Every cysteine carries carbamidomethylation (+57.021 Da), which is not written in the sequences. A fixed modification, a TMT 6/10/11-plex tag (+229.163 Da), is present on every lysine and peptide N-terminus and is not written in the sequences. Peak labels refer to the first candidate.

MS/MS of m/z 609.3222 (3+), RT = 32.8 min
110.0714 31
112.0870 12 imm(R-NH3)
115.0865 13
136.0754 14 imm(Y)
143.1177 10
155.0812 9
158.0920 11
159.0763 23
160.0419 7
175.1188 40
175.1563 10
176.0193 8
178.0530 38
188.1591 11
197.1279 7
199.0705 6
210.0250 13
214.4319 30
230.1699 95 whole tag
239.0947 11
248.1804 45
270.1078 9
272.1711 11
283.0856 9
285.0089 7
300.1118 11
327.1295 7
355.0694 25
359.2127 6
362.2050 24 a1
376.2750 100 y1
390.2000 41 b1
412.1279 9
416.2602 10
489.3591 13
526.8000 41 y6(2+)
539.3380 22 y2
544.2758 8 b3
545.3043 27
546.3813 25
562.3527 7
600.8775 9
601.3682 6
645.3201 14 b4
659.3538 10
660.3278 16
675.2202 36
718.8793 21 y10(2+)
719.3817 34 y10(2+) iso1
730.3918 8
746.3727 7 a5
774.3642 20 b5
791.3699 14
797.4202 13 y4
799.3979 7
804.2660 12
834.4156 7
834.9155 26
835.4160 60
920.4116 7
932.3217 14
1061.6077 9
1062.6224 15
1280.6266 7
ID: CPGTEVREEYK (near certain, 99%)
PTMs: only the fixed ones
Formula: C73[13C]8H130N18[15N]2O25S
Calculated mass: 1824.9446 Da
Precursor mass error: +0.1 ppm
Matched intensity: 38%
Bonds covered: 7 of 10
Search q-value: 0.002
Neutral mass: 1824.945 Da
Stretches of unproven order: P2-G3, V6-R7

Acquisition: Digested with trypsin.